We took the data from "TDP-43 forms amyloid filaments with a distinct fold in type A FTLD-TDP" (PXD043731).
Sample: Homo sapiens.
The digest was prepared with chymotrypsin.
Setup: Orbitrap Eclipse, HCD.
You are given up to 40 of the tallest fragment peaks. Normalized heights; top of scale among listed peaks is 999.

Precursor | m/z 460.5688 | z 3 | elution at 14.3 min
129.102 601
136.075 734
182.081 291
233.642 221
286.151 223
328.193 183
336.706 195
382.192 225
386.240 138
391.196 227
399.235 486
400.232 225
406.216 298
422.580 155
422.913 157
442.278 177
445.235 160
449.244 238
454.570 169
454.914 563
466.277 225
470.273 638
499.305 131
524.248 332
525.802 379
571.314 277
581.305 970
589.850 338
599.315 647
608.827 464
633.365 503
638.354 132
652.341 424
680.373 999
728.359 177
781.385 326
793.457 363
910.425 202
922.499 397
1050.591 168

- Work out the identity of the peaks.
  581.305 is b5-18, 136.075 is Y immonium, 599.315 is b5, 470.273 is b4, 399.235 is b3, 652.341 is y5, 524.248 is y4, 781.385 is y6, 182.081 is y1, 391.196 is y6^2, 382.192 is y6-18^2, 286.151 is b2, 910.425 is y7, 728.359 is b6, 442.278 is a4, 454.570 is parent-18^3

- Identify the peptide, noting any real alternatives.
  * RELAEEKREGY - high

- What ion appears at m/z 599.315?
  The ion b5 accounts for m/z 599.315: the first 5 residues (RELAE), charge 1+.

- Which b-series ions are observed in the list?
  b2, b3, b4, b5 and b6.

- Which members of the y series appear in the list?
  y1, y4, y5, y6 and y7.

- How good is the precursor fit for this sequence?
  From the calculated m/z, 460.5686, an error of +0.3 ppm follows.